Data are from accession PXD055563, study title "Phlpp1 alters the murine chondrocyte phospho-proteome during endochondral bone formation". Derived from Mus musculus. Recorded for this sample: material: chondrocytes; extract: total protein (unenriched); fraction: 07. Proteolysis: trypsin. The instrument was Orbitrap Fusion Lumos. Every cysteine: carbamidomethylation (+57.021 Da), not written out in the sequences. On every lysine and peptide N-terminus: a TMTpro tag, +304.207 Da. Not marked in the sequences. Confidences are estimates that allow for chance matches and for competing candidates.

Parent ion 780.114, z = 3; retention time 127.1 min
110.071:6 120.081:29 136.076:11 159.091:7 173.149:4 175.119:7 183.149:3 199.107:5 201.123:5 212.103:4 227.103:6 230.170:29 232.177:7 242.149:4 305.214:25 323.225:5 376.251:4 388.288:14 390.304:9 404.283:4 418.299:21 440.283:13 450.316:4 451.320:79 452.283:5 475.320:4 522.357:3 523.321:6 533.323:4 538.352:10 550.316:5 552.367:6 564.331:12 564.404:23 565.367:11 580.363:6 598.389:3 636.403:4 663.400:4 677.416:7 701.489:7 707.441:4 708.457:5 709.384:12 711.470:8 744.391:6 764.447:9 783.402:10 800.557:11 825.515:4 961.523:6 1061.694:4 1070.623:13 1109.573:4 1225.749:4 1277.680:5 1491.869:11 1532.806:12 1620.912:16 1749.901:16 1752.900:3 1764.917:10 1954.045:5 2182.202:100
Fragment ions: 120.081 Imm-F, 136.076 Imm-Y, 305.214 tag ion, 390.304 a1, 418.299 b1, 451.320 y1, 565.367 b2, 580.363 y2, 636.403 b3, 707.441 b4, 1532.806 b11
Candidate peptides:
  LFAAYNEGIINLLEK with a sodium ion in place of a proton (+21.982 Da); the site is not settled, 0.90